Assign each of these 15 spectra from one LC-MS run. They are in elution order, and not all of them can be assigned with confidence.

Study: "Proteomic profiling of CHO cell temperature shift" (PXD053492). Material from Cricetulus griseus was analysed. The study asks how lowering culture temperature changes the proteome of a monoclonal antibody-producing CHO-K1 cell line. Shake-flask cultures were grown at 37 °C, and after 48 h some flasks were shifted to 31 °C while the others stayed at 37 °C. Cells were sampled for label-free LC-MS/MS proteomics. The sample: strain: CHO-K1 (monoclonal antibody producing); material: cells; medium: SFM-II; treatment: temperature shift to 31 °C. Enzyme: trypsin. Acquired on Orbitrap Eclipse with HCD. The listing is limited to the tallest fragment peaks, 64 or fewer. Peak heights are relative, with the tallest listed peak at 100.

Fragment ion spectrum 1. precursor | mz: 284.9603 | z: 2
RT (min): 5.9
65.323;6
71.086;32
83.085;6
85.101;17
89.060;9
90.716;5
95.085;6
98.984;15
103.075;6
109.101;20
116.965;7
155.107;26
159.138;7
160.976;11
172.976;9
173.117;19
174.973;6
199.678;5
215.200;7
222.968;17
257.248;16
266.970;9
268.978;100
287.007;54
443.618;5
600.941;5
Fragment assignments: nothing assigned
What it could be: unassigned

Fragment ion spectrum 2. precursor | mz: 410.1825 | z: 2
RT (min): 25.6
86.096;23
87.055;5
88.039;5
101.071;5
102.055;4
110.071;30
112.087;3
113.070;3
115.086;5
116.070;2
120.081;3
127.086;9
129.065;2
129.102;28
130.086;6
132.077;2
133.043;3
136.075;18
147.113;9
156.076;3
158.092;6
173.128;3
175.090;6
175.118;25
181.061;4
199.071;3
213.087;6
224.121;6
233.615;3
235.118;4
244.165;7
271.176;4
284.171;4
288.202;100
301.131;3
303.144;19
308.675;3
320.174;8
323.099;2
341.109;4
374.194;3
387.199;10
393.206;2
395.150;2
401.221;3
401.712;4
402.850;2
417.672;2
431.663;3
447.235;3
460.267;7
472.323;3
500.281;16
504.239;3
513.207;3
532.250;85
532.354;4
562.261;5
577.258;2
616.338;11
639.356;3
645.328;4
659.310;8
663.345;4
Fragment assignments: nothing assigned
What it could be: not identified

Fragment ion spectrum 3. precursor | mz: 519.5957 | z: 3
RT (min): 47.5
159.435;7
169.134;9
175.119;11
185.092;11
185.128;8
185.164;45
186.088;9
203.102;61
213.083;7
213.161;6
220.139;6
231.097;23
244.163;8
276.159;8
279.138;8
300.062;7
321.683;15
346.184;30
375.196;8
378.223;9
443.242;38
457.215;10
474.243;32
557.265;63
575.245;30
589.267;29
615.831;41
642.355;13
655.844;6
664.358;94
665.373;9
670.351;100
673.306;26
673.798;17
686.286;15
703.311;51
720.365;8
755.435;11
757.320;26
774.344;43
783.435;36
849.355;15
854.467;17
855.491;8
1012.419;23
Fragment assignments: nothing assigned
What it could be: unidentified

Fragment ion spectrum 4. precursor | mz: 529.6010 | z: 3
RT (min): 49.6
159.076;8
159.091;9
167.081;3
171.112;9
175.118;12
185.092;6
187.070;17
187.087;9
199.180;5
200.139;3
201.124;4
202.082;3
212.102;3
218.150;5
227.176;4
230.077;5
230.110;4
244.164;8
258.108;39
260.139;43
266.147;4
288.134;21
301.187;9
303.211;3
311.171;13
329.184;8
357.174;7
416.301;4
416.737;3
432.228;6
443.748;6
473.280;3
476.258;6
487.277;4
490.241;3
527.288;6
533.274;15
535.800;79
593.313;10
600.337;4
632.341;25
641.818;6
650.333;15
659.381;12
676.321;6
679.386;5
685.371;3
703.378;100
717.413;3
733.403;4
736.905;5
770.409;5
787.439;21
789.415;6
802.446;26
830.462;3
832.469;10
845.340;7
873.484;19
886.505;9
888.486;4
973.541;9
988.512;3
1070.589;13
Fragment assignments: nothing assigned
What it could be: not identified

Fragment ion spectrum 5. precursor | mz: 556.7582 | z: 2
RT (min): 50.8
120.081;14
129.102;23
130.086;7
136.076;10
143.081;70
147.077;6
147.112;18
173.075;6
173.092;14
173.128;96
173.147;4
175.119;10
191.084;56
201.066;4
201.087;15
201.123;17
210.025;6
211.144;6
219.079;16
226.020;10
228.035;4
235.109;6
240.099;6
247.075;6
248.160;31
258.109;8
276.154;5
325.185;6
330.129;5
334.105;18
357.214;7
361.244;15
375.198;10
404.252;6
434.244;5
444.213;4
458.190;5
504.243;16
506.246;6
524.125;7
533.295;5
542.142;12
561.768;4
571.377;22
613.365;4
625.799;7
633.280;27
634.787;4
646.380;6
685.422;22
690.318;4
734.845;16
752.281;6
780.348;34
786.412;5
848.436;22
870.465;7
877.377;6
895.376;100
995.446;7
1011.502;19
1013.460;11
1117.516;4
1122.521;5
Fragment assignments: nothing assigned
What it could be: no confident match
Seems to contain ions of: SIAEEQYSDLEKEK/3 at m/z 556.93, with 147.11 -> y1, 201.12 -> b2, 276.15 -> y2, 404.25 -> y3, 533.30 -> y4, 646.38 -> y5, 848.44 -> y7, 1011.50 -> y8

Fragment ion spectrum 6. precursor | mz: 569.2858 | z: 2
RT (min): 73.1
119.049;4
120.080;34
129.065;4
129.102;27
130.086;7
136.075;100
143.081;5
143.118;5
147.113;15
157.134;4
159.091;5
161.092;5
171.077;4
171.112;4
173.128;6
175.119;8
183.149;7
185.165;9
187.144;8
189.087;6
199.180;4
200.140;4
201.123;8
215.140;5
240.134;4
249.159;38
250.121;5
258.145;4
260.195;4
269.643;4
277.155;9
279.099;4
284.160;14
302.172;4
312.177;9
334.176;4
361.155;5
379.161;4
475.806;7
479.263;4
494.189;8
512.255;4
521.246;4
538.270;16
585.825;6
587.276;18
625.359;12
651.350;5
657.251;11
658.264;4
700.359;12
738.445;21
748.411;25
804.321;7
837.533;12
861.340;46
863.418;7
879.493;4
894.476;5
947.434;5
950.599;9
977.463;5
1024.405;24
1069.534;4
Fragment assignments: 147.11 -> y1 +K, 258.15 -> b2 +KE, 587.28 -> b5 +AEE, 700.36 -> b6 +L, 863.42 -> b7 +Y, 129.10 -> y1-H2O, 130.09 -> y1-NH3, 240.13 -> b2-H2O, 136.08 -> immonium Y
What it could be:
* KEAEELYQK [tentative]

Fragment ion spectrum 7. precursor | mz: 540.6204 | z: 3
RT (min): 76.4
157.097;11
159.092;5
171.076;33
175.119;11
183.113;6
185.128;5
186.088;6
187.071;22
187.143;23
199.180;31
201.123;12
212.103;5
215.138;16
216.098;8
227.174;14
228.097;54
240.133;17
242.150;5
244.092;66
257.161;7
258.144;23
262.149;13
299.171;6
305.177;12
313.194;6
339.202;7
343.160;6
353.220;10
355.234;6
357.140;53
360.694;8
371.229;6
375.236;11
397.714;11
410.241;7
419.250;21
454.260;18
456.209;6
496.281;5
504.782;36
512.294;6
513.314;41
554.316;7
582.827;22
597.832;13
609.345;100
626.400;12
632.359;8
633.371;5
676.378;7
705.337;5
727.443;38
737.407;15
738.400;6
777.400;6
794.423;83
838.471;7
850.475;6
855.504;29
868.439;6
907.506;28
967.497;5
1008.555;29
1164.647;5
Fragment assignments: 175.12 -> y1 +R, 262.15 -> y2 +S, 375.24 -> y3 +L, 512.29 -> y4 +H, 609.35 -> y5 +P, 305.18 -> y5 2+, 737.41 -> y6 +Q, 794.42 -> y7 +G, 397.71 -> y7 2+, 907.51 -> y8 +L, 454.26 -> y8 2+, 1008.56 -> y9 +T, 504.78 -> y9 2+, 554.32 -> y10 2+ +V, 1164.65 -> y11 +G, 582.83 -> y11 2+, 632.36 -> y12 2+ +V, 171.08 -> b2 +(+42.01)-AG, 228.10 -> b3 +G, 357.14 -> b4 +E, 456.21 -> b5 +V, 360.69 -> y6-NH3 2+, 777.40 -> y7-NH3, 157.10 -> int VG, 183.11 -> int VT-H2O, 186.09 -> int GQ, 187.07 -> int GE, 187.14 -> int TL-CO, 201.12 -> int VT, 215.14 -> int TL, 240.13 -> int GVT-H2O, 244.09 -> int GGE, 258.14 -> int GVT, 299.17 -> int LGQ, 343.16 -> int GGEV, 371.23 -> int GVTL
What it could be:
* (+42.01)-AGGEVGVTLGQPHLSR [firm]

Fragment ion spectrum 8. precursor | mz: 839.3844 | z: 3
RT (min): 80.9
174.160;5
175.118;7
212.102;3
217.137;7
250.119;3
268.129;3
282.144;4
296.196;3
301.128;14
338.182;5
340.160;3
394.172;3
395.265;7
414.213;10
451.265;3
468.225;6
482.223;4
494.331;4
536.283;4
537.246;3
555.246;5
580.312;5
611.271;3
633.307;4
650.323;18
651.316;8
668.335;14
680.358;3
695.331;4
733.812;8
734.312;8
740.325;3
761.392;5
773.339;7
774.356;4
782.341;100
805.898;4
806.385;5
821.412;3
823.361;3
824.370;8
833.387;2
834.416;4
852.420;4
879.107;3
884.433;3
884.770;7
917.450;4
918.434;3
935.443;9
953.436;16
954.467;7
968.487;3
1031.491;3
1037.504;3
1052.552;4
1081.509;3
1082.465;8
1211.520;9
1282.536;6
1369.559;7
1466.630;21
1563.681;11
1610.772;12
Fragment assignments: 175.12 -> y1 +R, 338.18 -> y2 +Y, 451.27 -> y3 +L, 580.31 -> y4 +E, 695.33 -> y5 +D, 824.37 -> y6 +E, 953.44 -> y7 +E, 1082.47 -> y8 +E, 1211.52 -> y9 +E, 1282.54 -> y10 +A, 1369.56 -> y11 +S, 1466.63 -> y12 +P, 733.81 -> y12 2+, 1563.68 -> y13 +P, 782.34 -> y13 2+, 212.10 -> b2 +NP, 340.16 -> b4 +GA, 468.23 -> b6 +AG, 555.25 -> b7 +S, 668.34 -> b8 +L, 852.42 -> b10 +PS, 282.14 -> y4-NH3 2+, 773.34 -> y13-H2O 2+, 394.17 -> b5-NH3, 537.25 -> b7-H2O, 650.32 -> b8-H2O, 651.32 -> b8-NH3, 834.42 -> b10-H2O, 935.44 -> b11-H2O, 833.39 -> parent-H2O 3+, 482.22 -> int PPSAE, 734.31 -> y12 2+ 13C
What it could be:
* NPGAAGSLPSTPPSAEEEEDELYR [firm]

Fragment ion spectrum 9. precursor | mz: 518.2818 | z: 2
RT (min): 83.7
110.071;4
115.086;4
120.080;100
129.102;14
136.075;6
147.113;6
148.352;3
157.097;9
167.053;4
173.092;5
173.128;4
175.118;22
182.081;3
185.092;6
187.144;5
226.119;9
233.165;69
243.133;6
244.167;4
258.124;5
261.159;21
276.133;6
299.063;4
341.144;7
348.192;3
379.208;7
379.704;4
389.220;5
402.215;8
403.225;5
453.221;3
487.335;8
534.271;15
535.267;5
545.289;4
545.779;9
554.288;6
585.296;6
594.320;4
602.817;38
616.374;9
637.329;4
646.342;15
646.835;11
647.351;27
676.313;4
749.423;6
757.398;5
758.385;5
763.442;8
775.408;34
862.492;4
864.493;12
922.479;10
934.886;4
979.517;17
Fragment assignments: 175.12 -> y1 +R, 403.23 -> y3 +VE, 534.27 -> y4 +M, 647.35 -> y5 +L, 775.41 -> y6 +Q, 922.48 -> y7 +F, 261.16 -> b2 +LF, 389.22 -> b3 +Q, 757.40 -> y6-H2O, 758.39 -> y6-NH3, 379.21 -> y6-H2O 2+, 233.17 -> a2, 276.13 -> int FQ, 120.08 -> immonium F
What it could be:
* LFQLMVER [firm]
Probably mixed in: FLSPQDTFEALKR/3 at m/z 517.94, with 348.19 -> b3, 487.34 -> y4, 616.37 -> y5, 763.44 -> y6, 864.49 -> y7, 979.52 -> y8

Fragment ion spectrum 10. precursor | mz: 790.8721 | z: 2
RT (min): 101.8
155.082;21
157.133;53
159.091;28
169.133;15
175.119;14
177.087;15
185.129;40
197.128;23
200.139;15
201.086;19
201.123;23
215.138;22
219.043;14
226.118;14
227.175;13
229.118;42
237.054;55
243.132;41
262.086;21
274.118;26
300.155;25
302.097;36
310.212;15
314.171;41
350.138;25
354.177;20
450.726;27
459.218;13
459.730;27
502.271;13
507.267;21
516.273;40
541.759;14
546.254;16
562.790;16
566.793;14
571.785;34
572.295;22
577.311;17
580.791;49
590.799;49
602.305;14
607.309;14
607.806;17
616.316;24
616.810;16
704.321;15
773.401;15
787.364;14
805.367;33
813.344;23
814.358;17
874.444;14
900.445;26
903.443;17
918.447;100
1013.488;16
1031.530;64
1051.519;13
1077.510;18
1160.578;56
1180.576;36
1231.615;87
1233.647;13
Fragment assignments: nothing assigned
What it could be: unidentified

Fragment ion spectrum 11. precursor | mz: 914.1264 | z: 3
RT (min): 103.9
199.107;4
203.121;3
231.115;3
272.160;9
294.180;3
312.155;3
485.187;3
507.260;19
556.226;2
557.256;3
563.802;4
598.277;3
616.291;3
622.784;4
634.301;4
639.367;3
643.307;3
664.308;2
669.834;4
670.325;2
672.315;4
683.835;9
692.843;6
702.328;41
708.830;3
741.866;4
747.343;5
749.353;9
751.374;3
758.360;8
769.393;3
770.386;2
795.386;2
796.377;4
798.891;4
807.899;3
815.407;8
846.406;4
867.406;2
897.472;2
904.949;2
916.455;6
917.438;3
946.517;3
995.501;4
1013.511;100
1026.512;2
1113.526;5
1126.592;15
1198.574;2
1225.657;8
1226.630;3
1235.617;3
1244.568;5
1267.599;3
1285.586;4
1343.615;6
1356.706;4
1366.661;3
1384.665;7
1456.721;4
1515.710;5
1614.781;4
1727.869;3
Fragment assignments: 702.33 -> y6, 815.41 -> y7 +I, 916.46 -> y8 +T, 1013.51 -> y9 +P, 507.26 -> y9 2+, 1126.59 -> y10 +L, 563.80 -> y10 2+, 1225.66 -> y11 +V, 1356.71 -> y12 +M, 272.16 -> b3 +VAT, 769.39 -> b7, 897.47 -> b8 +K, 1026.51 -> b9 +E, 1198.57 -> b11 +GD, 1285.59 -> b12 +S, 643.31 -> b12 2+, 1384.67 -> b13 +V, 692.84 -> b13 2+, 1515.71 -> b14 +M, 758.36 -> b14 2+, 1614.78 -> b15 +V, 807.90 -> b15 2+, 1727.87 -> b16 +L, 995.50 -> y9-H2O, 751.37 -> b7-H2O, 1267.60 -> b12-H2O, 634.30 -> b12-H2O 2+, 1366.66 -> b13-H2O, 683.84 -> b13-H2O 2+, 749.35 -> b14-H2O 2+, 798.89 -> b15-H2O 2+, 199.11 -> int TP, 203.12 -> int VM-CO, 231.12 -> int VM, 312.16 -> int PVD, 485.19 -> int PEEE, 556.23 -> int PEEEA
What it could be:
* VATPVDWKEGDSVMVLPTIPEEEAK [firm]

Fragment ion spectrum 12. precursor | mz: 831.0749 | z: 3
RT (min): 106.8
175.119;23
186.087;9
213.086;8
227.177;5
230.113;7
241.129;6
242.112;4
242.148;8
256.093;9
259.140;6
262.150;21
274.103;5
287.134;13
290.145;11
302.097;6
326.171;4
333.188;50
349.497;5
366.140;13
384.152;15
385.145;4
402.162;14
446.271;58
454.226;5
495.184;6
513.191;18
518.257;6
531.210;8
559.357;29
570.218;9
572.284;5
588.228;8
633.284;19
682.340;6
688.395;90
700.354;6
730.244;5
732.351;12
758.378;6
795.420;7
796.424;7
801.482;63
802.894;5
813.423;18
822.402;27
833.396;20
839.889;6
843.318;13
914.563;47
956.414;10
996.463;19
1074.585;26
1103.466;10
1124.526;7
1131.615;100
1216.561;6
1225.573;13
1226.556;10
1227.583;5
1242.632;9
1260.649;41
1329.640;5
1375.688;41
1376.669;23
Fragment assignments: 175.12 -> y1 +R, 290.15 -> y2 +D, 518.26 -> y4 +ID, 633.28 -> y5 +D, 732.35 -> y6 +V, 833.40 -> y7 +T, 996.46 -> y8 +Y, 1124.53 -> y9 +Q, 1225.57 -> y10 +T, 839.89 -> y14 2+, 227.18 -> b2 +IL, 700.35 -> b6, 813.42 -> b7 +L, 682.34 -> b6-H2O, 795.42 -> b7-H2O, 796.42 -> b7-NH3
What it could be:
* ILQEDTLPDLQTQYTVDIDDR [firm]
Probably mixed in: GAGTDEGC(+57.02)LIEILASR/2 at m/z 831.41, with 186.09 -> b3, 262.15 -> y2, 287.13 -> b4, 333.19 -> y3, 402.16 -> b5, 446.27 -> y4, 559.36 -> y5, 588.23 -> b7, 688.40 -> y6, 801.48 -> y7, 914.56 -> y8, 1103.47 -> b11, 1131.62 -> y10, 1329.64 -> b13, 1375.69 -> y12

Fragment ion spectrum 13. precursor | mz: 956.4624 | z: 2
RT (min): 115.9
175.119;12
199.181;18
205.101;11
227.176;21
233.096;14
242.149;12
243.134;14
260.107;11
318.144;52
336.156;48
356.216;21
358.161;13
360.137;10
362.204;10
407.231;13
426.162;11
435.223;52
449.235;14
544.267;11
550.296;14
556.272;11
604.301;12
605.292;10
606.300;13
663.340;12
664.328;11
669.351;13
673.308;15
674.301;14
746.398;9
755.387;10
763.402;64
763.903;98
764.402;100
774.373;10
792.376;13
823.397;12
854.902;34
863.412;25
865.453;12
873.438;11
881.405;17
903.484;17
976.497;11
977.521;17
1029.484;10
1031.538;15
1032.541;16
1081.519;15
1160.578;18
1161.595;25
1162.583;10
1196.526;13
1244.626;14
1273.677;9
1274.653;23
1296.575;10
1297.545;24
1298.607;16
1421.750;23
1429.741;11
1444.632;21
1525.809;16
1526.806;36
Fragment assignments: 175.12 -> y1 +R, 903.48 -> y9, 1031.54 -> y10 +Q, 1160.58 -> y11 +E, 1273.68 -> y12 +L, 233.10 -> b2 +TM, 881.41 -> b7, 1296.58 -> b11, 205.10 -> a2, 1032.54 -> y10 13C
What it could be:
* TMMQFLEQGETALSVAR [good]
Probably mixed in: IQENALPMMLAEPPQNLIAQSQSGTGK/3 at m/z 956.15, with 242.15 -> b2, 362.20 -> y4, 449.24 -> y5, 556.27 -> b5, 664.33 -> y7, 1525.81 -> y15

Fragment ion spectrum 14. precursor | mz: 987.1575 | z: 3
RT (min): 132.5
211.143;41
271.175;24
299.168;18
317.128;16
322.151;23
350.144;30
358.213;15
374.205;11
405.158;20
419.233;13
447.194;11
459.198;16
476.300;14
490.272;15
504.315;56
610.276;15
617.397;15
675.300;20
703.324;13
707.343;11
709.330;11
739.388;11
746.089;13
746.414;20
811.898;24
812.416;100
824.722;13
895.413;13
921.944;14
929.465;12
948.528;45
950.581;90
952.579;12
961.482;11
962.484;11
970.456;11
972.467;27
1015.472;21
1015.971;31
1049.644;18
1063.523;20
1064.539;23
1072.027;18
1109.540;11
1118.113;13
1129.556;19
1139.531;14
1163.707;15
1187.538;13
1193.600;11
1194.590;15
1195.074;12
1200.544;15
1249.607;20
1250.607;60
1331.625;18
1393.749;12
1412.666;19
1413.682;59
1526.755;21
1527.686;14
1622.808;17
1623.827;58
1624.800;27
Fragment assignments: nothing assigned
What it could be: unassigned

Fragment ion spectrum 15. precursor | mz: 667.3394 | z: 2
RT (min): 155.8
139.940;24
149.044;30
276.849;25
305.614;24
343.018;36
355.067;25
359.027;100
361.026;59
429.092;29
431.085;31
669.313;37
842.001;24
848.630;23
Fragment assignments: nothing assigned
What it could be: no confident match